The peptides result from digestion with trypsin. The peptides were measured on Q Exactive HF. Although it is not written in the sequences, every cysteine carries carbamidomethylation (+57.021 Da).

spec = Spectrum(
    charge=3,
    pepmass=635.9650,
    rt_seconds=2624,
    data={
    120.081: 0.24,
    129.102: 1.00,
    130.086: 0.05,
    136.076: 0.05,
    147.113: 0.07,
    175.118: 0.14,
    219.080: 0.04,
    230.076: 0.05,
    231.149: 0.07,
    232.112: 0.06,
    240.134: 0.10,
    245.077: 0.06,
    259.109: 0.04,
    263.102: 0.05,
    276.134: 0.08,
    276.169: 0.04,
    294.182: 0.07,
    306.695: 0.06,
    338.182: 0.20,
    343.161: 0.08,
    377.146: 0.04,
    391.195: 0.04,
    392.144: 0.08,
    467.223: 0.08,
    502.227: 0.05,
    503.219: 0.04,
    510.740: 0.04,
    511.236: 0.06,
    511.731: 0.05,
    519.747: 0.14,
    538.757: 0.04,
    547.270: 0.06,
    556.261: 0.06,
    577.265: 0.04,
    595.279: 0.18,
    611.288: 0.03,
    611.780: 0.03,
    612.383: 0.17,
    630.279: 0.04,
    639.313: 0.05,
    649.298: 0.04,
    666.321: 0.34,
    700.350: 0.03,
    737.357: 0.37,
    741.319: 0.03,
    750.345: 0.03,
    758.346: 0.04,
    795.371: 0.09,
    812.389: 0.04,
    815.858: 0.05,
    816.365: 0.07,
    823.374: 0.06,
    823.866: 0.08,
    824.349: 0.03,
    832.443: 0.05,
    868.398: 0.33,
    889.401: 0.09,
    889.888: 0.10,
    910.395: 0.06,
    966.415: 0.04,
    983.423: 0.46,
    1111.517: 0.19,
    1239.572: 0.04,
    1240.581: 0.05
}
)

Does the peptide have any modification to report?
No modification to report.

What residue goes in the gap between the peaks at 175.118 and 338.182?
Spacing 163.064 -> tyrosine (Y), residue mass 163.063.

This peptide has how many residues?
Peptide length = 15 residues.

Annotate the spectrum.
175.118 y1
338.182 y2
467.223 y3
595.279 y4
666.321 y5
737.357 y6
868.398 y7
983.423 y8
1111.517 y9
556.261 y9++
1239.572 y10
758.346 y12++
815.858 y13++
889.401 y14++
276.169 b2
391.195 b3
795.371 b6
519.747 b8++
1240.581 b10
577.265 y4-H2O
611.288 y10-H2O++
502.227 b4-H2O
503.219 b4-NH3
649.298 b5-H2O
510.740 b8-H2O++
511.236 b8-NH3++
611.780 b10-H2O++
630.279 precursor-NH3+++
245.077 internal-DE
263.102 internal-FD
276.134 internal-FQ
392.144 internal-FDE
120.081 imm. F
136.076 imm. Y
816.365 y13++ isotope

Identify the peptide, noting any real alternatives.
KFDEFQKDMAAQEYR
Estimated confidence: 0.99